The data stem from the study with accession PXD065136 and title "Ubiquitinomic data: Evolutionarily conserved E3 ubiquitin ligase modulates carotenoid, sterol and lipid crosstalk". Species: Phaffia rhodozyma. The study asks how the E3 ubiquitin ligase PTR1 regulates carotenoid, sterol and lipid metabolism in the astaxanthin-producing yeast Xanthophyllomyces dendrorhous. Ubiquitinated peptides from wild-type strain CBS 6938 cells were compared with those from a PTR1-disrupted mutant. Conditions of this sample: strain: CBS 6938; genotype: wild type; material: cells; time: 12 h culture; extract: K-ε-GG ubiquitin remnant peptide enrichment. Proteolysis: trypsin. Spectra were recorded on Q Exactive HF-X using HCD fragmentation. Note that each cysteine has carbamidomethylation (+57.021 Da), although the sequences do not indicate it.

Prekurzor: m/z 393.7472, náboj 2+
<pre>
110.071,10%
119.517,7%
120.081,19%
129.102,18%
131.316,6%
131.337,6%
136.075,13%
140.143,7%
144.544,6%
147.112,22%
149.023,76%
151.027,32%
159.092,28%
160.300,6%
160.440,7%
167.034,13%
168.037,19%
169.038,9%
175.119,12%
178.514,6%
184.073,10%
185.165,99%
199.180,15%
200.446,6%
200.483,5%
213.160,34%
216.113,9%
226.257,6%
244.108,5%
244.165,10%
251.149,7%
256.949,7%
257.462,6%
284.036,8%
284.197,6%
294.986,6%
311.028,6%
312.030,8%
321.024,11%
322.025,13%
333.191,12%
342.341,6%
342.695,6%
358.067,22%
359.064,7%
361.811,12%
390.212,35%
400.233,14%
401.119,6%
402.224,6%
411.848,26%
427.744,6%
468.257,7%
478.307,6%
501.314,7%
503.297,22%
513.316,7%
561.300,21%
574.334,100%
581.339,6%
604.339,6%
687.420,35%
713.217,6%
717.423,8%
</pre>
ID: VLALGWK (prob. 0.99)
Modified residues: none
Molecular formula: C39H63N9O8
Calculated mass: 785.4800 Da
Error: -0.1 ppm
Measured neutral mass: 785.480 Da
Order not shown by the fragments: none
Fragment matches: 574.334 y5, 185.165 a2, 390.212 y3, 687.420 y6, 213.160 b2, 159.092 imm(W), 147.112 y1, 503.297 y4, 129.102 y1-H2O, 333.191 y2, 284.197 b3